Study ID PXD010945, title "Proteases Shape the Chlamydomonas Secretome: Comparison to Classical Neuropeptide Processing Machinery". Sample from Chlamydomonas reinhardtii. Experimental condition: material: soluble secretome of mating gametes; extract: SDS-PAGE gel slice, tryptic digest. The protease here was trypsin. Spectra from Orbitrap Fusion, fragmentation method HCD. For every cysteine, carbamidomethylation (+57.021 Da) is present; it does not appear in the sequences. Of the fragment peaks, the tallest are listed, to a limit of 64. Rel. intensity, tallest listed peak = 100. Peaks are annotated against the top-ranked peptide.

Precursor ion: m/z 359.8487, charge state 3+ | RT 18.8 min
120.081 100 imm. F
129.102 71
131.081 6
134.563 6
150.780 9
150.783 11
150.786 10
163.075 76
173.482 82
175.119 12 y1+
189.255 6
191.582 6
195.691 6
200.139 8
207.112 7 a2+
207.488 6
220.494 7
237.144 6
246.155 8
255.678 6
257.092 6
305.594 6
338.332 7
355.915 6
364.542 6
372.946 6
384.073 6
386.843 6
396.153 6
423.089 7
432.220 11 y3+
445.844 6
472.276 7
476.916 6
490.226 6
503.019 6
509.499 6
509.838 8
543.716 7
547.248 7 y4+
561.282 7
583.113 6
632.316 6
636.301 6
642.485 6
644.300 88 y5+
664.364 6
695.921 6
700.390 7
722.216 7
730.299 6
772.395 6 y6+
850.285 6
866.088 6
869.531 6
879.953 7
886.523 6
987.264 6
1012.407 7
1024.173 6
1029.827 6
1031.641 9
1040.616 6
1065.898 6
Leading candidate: FSAKPDQER
Confidence: 98%
Calculated mass: 1076.5251 Da
Precursor mass error: -0.7 ppm
Intensity explained: 28%
Organism: Chlamydomonas reinhardtii
Neutral mass: 1076.524 Da